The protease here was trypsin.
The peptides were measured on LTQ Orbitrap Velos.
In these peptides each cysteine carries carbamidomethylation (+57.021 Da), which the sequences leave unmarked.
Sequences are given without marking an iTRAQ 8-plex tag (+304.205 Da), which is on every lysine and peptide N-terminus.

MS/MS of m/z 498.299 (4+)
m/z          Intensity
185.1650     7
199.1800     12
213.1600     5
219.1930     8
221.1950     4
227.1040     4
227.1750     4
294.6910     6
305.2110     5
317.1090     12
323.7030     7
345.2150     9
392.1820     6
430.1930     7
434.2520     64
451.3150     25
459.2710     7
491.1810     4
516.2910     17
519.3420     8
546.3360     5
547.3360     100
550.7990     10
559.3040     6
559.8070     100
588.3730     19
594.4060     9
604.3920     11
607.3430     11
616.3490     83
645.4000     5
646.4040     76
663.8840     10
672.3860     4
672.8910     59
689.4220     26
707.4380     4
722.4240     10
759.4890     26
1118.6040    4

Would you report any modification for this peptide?
No modifications to list.

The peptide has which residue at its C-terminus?
Lysine (K).

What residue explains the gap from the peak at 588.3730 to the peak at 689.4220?
The interval measures 101.0490 and matches threonine (T), residue mass 101.0477.

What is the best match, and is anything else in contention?
EIVLLSNDITHK
Chance of being right: 0.99

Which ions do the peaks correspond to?
IV-CO internal at 185.1650, LL-CO internal at 199.1800, IV internal at 213.1600, LL internal at 227.1750, y2++ at 294.6910, intact tag at 305.2110, SND internal at 317.1090, y3++ at 345.2150, LSND internal at 430.1930, b1+ at 434.2520, y1+ at 451.3150, y5++ at 459.2710, y6++ at 516.2910, a2+ at 519.3420, b2+ at 547.3360, y7-H2O++ at 550.7990, y7++ at 559.8070, y2+ at 588.3730, y8-H2O++ at 607.3430, y8++ at 616.3490, b3+ at 646.4040, y9-H2O++ at 663.8840, y9++ at 672.8910, y3+ at 689.4220, y10++ at 722.4240, b4+ at 759.4890, y7+ at 1118.6040

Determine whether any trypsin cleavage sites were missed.
There are none.

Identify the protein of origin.
Biotin carboxylase (ACC2, B7GEB5), residues 1606 to 1617.